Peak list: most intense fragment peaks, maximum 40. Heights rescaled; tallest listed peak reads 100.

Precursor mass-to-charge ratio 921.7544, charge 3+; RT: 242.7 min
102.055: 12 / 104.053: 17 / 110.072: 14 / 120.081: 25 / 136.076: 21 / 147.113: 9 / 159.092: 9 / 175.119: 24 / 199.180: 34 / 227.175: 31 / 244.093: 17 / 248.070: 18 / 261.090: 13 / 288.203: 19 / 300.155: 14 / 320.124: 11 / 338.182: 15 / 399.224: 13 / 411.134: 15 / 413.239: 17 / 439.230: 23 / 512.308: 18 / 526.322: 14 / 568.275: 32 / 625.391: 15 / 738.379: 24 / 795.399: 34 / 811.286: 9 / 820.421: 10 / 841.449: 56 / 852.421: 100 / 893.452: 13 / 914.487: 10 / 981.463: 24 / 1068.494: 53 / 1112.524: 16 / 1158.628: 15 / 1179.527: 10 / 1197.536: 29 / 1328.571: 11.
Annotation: y1 +R (175.119), y2 +Y (338.182), y3 +T (439.230), y4 +E (568.275), y6 +GI (738.379), y7 +G (795.399), y8 +G (852.421), y9 +E (981.463), y10 +S (1068.494), y11 +E (1197.536), y12 +M (1328.571), b2 +LI (227.175), b5 +LDA (526.322), b6 +V (625.391), b9 +SSD (914.487), y11-18 (1179.527), a2 (199.180), internal-NE (244.093), internal-EM (261.090), internal-LDA (300.155), internal-LDAV (399.224), internal-ILDA (413.239), immonium E (102.055), immonium M (104.053), immonium F (120.081), immonium Y (136.076)
Proposed peptides:
1. LILDAVSSDMFNEMESEGGGIETYR 99%
Share of listed intensity explained: 73% | Protein: Fibrous sheath-interacting protein 2 (FSIP2, Q5CZC0) | Position in protein: 1685-1709 | Organism: Homo sapiens | Residues the ladder does not order: L3-A5, S7-D9, M10-E13, G20-I21

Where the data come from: This sample is of Homo sapiens origin. Experimental condition: material: ejaculated spermatozoa. Digestion of the proteins employed trypsin. Fragmentation = HCD.